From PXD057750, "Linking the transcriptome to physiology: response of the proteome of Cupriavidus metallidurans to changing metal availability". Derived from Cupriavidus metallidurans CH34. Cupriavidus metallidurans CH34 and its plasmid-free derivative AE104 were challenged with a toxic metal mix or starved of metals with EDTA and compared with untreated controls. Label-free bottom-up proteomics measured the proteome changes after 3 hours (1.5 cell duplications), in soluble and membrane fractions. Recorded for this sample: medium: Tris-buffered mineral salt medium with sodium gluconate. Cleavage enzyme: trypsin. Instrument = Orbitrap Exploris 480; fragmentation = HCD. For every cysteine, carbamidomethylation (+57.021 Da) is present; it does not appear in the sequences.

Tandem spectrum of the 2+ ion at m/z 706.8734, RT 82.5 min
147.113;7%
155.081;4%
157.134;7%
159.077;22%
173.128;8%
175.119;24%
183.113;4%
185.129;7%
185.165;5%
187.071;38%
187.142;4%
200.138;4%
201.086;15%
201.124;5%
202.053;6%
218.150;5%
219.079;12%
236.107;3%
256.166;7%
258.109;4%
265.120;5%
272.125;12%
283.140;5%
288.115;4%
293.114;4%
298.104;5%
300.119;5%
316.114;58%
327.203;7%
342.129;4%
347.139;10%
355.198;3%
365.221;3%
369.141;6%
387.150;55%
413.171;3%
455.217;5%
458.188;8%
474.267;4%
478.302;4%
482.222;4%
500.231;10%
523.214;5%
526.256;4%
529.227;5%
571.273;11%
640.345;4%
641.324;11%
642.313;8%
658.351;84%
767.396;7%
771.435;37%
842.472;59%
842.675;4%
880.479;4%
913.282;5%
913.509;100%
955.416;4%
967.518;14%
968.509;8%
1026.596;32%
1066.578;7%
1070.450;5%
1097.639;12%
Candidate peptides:
* DAEAIAALPSGIER (99%)
Elemental formula: C60H101N17O22; Intensity explained: 76%; Cleavages seen: 9 of 13; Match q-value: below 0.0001; Organism: Cupriavidus metallidurans; Observed mass: 1411.732 Da; Residues the ladder does not order: D1-A2, P9-S10, G11-E13
Peak annotations: 157.134 = int. AI-CO; 159.077 = a2; 175.119 = y1; 185.129 = int. AI; 187.071 = b2; 201.086 = int. AE; 256.166 = int. AIA; 272.125 = int. AEA; 298.104 = b3-H2O; 316.114 = b3; 327.203 = int. AIAA; 355.198 = int. LPSG; 369.141 = b4-H2O; 387.150 = b4; 474.267 = y4; 482.222 = b5-H2O; 500.231 = b5; 571.273 = b6; 640.345 = y6-H2O; 641.324 = y6-NH3; 642.313 = b7; 658.351 = y6; 771.435 = y7; 842.472 = y8; 913.509 = y9; 1026.596 = y10; 1097.639 = y11